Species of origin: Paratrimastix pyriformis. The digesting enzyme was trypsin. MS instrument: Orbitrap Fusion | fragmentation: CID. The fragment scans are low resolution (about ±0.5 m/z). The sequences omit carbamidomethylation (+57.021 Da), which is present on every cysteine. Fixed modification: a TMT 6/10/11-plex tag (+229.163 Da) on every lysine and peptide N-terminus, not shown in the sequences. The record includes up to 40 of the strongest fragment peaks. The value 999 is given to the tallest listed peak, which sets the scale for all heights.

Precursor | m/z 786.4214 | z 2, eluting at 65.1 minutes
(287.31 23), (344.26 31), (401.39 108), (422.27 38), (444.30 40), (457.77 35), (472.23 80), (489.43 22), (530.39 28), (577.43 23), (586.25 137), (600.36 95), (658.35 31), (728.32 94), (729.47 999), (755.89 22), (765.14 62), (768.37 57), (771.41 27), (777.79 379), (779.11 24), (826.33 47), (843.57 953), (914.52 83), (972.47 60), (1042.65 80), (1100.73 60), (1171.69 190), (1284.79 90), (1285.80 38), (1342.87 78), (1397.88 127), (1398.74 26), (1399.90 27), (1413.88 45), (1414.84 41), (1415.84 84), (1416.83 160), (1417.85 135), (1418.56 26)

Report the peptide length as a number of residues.
Residue count: 12.

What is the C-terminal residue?
R = arginine.

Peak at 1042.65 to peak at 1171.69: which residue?
The two peaks differ by 129.04; this matches glutamate (E), residue mass 129.04.

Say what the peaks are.
401.39 = y3 +LLR, 530.39 = y4 +E, 658.35 = y5 +Q, 729.47 = y6 +A, 972.47 = y8 +QD, 1100.73 = y9 +Q, 287.31 = b1 +G, 344.26 = b2 +G, 472.23 = b3 +Q, 600.36 = b4 +Q, 728.32 = b5 +Q, 843.57 = b6 +D, 914.52 = b7 +A, 1042.65 = b8 +Q, 1171.69 = b9 +E, 1284.79 = b10 +L, 1397.88 = b11 +L, 444.30 = a3, 777.79 = p-18(2+), 1398.74 = b11 13C

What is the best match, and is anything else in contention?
{"GGQQQDAQELLR": "firm"}

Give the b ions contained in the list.
b1, b2, b3, b4, b5, b6, b7, b8, b9, b10 and b11.